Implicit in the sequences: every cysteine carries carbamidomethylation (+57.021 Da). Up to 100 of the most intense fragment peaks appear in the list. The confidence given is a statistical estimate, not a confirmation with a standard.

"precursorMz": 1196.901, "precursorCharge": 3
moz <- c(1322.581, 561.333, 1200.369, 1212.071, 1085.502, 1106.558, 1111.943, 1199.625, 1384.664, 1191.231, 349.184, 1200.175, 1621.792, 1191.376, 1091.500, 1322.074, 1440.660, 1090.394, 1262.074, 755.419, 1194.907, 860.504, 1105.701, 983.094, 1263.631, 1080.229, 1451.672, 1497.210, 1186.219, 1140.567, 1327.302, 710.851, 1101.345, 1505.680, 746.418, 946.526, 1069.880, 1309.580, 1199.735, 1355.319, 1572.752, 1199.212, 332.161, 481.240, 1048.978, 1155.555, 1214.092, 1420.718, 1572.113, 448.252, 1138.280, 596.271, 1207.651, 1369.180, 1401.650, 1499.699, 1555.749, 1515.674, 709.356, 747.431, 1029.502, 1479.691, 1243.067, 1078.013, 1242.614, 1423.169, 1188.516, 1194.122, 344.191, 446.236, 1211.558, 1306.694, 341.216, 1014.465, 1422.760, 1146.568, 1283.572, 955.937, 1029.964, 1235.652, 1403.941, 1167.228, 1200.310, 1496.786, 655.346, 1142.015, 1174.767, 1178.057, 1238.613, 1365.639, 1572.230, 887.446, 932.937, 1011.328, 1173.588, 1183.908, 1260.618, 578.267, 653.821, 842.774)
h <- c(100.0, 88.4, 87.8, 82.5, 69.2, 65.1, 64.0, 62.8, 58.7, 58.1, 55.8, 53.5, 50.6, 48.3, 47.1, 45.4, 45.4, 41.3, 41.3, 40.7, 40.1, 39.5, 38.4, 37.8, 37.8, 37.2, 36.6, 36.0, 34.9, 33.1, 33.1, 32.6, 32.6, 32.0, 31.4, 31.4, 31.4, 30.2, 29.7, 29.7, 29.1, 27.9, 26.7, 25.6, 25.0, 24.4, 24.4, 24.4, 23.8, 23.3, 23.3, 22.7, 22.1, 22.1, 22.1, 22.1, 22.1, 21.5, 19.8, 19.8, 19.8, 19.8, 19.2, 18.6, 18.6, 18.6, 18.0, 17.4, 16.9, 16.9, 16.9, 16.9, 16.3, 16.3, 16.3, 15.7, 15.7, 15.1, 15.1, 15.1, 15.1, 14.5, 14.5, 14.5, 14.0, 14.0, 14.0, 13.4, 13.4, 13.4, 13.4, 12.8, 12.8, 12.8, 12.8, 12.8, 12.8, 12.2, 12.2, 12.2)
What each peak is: y3 +SSR (349.184) | y4 +V (448.252) | y5 +I (561.333) | y7 +GQ (746.418) | y9 +SL (946.526) | y10 +C (1106.558) | y12^2+ +AE (653.821) | y14^2+ +GG (710.851) | y18^2+ (955.937) | y23^2+ (1211.558) | y24^2+ +T (1262.074) | y27^2+ +DNK (1440.660) | y28^2+ +I (1497.210) | b4 (481.240) | b5 +D (596.271) | b6 +I (709.356) | b21^2+ (1142.015) | b24^2+ +AEC (1322.074) | y3-NH3 (332.161) | b5-H2O (578.267) | b28-H2O^2+ (1505.680) | prec-NH3^3+ (1191.231) | int. QIV (341.216) | int. NKT (344.191) | b24^2+ M+1 (1322.581)
Top hit: FGIYDIDNKTPELGDDDFLGGAECSLGQIVSSR (prob. 90%)
Mods: only the fixed ones
Calculated monoisotopic mass: 3587.6726 Da
Backbone bonds with an ion: 14 of 32

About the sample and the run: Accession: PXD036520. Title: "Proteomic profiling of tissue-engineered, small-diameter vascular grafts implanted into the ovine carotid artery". Organism(s): Ovis aries. The sample was digested using trypsin. The instrument used was timsTOF Pro.